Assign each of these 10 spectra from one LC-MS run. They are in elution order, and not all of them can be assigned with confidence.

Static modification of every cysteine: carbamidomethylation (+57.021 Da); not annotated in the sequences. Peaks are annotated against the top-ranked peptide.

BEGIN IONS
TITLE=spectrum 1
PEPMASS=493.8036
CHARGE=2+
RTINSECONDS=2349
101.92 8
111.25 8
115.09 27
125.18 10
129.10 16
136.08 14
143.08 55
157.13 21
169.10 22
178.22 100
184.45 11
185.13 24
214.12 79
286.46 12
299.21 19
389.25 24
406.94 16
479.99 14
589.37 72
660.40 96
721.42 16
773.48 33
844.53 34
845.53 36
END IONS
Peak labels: y2 389.25 | y4 589.37 | y5 660.40 | y6 773.48 | y7 844.53 | b2 143.08 | b3 214.12 | y1-H2O 129.10 | a2 115.09 | internal-AL-CO 157.13 | internal-AL 185.13 | y7 isotope 845.53
Best candidate: AAALASLK(+114.04)K
Confidence: 0.95
Could also be: none in contention

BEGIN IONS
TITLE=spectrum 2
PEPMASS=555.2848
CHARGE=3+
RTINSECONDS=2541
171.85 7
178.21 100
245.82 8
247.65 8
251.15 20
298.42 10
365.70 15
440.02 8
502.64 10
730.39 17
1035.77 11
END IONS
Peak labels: y5 730.39 | y5^2+ 365.70 | b2 251.15
Best candidate: LHPGELADTPK(+114.04)SER
Confidence: 0.60
Could also be: none in contention

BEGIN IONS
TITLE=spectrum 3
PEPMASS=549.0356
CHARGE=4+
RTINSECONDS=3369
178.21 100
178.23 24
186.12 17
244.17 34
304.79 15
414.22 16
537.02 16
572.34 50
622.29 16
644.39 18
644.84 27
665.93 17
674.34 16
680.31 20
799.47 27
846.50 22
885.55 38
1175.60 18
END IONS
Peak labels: y2 244.17 | y5 572.34 | y7 799.47 | y12^2+ 644.84
Best candidate: YPVESSK(+114.04)SASPFNLAEKPK
Confidence: 0.60
Could also be: none in contention

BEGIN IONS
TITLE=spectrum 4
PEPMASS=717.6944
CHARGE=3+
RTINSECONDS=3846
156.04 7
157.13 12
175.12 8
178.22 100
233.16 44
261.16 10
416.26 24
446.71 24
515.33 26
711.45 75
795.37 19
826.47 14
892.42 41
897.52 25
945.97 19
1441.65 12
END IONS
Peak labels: y1 175.12 | y4 416.26 | y5 515.33 | y7 711.45 | y8 826.47 | y9 897.52 | y16^2+ 945.97 | b2 261.16 | a2 233.16
Best candidate: LFYK(+114.04)CDQGQADPVVAVAR
Confidence: 0.90
Could also be: none in contention

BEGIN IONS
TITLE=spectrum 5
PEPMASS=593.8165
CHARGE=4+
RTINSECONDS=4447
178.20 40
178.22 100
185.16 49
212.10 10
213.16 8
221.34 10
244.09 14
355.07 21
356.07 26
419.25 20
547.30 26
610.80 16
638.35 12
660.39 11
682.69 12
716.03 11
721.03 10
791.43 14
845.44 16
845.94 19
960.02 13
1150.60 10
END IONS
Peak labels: y3 419.25 | y4 547.30 | y5 660.39 | y6 791.43 | y13^2+ 845.44 | b2 213.16 | a2 185.16 | y13^2+ isotope 845.94
Best candidate: LVDQNLNK(+114.04)IGKDEMLQMIR
Confidence: 0.70
Could also be: LVDQNLNKIGK(+114.04)DEMLQMIR - 0.15

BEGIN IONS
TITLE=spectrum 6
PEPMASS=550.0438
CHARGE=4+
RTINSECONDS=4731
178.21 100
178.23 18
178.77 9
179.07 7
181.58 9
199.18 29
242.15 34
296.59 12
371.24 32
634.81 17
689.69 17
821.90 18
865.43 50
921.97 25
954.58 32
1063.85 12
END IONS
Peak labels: y3 371.24 | y10^2+ 634.81 | y13^2+ 821.90 | y14^2+ 865.43 | y15^2+ 921.97 | b2 242.15
Best candidate: LQLLSNLFHGMDK(+114.04)NTPVR
Confidence: 0.90
Could also be: none in contention

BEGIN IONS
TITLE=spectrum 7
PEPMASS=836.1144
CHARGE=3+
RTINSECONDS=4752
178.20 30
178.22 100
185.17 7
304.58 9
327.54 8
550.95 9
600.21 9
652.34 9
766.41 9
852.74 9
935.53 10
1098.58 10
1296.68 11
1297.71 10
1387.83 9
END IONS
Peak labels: y5 652.34 | y8 935.53 | y9 1098.58 | y11 1296.68 | a2 185.17
Best candidate: VLEK(+114.04)QELQQPTYVALSYINR
Confidence: 0.60
Could also be: none in contention

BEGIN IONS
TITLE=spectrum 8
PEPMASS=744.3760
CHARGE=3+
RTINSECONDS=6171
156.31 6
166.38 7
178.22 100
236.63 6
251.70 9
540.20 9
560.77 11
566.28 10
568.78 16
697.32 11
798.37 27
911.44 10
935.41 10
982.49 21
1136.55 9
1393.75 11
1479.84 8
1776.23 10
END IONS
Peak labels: y4 566.28 | y5 697.32 | y6 798.37 | y7 911.44 | y8 982.49 | b10 1136.55 | b10^2+ 568.78 | b8-NH3 935.41
Best candidate: QNEQMHALLAIALTMYPMR
Confidence: 0.90
Could also be: none in contention

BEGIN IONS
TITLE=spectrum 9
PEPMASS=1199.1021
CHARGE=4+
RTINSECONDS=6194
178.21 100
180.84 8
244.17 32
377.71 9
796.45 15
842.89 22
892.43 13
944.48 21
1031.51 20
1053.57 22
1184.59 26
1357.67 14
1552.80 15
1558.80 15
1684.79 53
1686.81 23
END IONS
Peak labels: y2 244.17 | y9 944.48 | y10 1031.51 | y12 1357.67 | y15 1684.79 | y15^2+ 842.89 | y16^2+ 892.43 | b9 1053.57 | b10 1184.59 | internal-PTEK(+114.04)II 796.45
Best candidate: ISQIQQLNQMPLYPTEK(+114.04)IIWDENIVPTEYYSGEGCLALPK
Confidence: 0.60
Could also be: none in contention

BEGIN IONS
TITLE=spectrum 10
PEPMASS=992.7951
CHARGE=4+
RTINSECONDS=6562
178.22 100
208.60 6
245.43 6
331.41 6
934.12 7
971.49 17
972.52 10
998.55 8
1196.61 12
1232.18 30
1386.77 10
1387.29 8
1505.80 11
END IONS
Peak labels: y17^2+ 998.55 | y22^2+ 1232.18 | y25^2+ 1386.77 | b10 971.49 | b12 1196.61 | b15 1505.80
Best candidate: DRGSGLLGSQPQPVIPASVIPEELISQAQVVLQGK(+114.04)SR
Confidence: 0.60
Could also be: none in contention

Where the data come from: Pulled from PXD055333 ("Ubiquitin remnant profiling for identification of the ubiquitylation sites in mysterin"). The sample originates from Homo sapiens. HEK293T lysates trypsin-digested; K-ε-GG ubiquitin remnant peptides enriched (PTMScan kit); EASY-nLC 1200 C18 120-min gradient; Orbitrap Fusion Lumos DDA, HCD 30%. Experimental condition: strain: HEK293T; material: cells; extract: K-ε-GG ubiquitin remnant peptide enrichment. Peptides were generated by digestion with trypsin. Instrument: Orbitrap Fusion Lumos, HCD.